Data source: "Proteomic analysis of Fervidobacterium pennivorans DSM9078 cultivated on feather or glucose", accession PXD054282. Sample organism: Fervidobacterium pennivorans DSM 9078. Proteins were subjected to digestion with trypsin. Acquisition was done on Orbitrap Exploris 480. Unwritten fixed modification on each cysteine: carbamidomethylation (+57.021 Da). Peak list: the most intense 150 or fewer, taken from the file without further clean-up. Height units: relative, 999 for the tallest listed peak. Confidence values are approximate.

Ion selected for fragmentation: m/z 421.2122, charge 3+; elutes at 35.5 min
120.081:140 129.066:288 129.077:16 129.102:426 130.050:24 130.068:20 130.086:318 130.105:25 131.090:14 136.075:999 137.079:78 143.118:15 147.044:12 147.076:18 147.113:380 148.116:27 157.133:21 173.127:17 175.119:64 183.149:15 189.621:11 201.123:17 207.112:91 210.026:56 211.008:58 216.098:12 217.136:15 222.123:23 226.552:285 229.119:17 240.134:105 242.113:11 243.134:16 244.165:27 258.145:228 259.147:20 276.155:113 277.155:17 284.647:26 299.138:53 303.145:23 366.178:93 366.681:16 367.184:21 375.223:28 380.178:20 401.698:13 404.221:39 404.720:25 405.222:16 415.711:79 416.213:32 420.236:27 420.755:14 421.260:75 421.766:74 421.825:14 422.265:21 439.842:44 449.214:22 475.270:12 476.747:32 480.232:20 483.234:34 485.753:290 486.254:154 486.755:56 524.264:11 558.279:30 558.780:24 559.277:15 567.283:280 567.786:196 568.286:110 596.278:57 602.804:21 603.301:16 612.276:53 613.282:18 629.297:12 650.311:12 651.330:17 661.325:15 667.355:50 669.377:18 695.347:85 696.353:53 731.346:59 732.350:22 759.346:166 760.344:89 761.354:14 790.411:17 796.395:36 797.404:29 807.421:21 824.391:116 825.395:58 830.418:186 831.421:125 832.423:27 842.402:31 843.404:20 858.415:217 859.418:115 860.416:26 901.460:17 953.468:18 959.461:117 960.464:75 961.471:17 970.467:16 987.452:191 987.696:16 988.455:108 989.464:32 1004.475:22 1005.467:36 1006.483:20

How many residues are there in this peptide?
Residue count: 10.

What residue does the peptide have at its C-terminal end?
Lysine, K.

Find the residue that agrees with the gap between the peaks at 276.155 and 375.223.
The gap comes to 99.068. The residue that fits is valine (V), residue mass 99.068.

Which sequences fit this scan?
{"GAYYREFVEK": 0.99}

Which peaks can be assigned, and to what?
ion	m/z
imm. F	120.08
b2	129.07
y1-H2O	129.10
y1-NH3	130.09
y1-NH3 M+1	131.09
imm. Y	136.08
imm. Y M+1	137.08
y1	147.11
y1 M+1	148.12
internal VE-CO	201.12
internal VE	229.12
y2-H2O	258.15
y2-H2O M+1	259.15
y2	276.16
y3	375.22
y6 2+	404.22
y6 2+ M+1	404.72
y6 2+ M+2	405.22
internal YRE	449.21
y7-H2O 2+	476.75
internal YYR	483.23
y7 2+	485.75
y7 2+ M+1	486.25
y7 2+ M+2	486.76
y8-H2O 2+	558.28
y8-H2O 2+ M+1	558.78
y8-H2O 2+ M+2	559.28
y8 2+	567.28
y8 2+ M+1	567.79
y8 2+ M+2	568.29
internal YREF	596.28
y9 2+	602.80
y9 2+ M+1	603.30
internal YYRE	612.28
internal YYRE M+1	613.28
y5	651.33
y6-NH3	790.41
y7-NH3	953.47

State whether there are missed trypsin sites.
The peptide has 1, after R5.